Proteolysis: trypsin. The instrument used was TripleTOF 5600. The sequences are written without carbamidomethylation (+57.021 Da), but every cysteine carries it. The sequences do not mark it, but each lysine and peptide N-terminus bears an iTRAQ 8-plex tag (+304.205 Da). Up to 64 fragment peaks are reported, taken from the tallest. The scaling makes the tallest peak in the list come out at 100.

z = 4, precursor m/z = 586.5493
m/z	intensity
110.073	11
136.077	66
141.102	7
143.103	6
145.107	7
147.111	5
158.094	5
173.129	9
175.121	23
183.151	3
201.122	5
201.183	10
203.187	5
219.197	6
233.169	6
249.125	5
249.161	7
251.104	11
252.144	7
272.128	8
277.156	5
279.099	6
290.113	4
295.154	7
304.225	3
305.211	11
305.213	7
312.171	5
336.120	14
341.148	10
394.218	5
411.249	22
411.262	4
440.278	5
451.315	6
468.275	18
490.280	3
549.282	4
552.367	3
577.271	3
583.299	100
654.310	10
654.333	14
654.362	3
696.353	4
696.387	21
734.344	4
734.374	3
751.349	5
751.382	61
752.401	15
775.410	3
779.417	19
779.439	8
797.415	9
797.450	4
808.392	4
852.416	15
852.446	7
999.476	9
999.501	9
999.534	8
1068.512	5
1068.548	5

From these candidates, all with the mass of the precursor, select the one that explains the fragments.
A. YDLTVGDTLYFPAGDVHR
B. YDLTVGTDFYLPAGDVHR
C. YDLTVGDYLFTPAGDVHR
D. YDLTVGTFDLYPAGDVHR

Best fit: C
Series b and y, matched ions: 9 for A, 8 for B, 11 for C and 8 for D.

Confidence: 99%
Matched peaks:
175.121: y1+
411.249: y3+
654.333: y6+
751.382: y7+
852.446: y8+
999.501: y9+
468.275: b1+
583.299: b2+
696.387: b3+
797.450: b4+
1068.548: b7+
158.094: y1-NH3+
295.154: y2-NH3+
394.218: y3-NH3+
734.344: y7-NH3+
779.417: b4-H2O+
440.278: a1+
173.129: int TV-CO
201.122: int TV
249.125: int FT
249.161: int YL-CO
251.104: int DY-CO
277.156: int YL
279.099: int DY
336.120: int GDY
341.148: int PAGD
577.271: int PAGDVH
110.073: imm(H)
136.077: imm(Y)
305.213: cleaved tag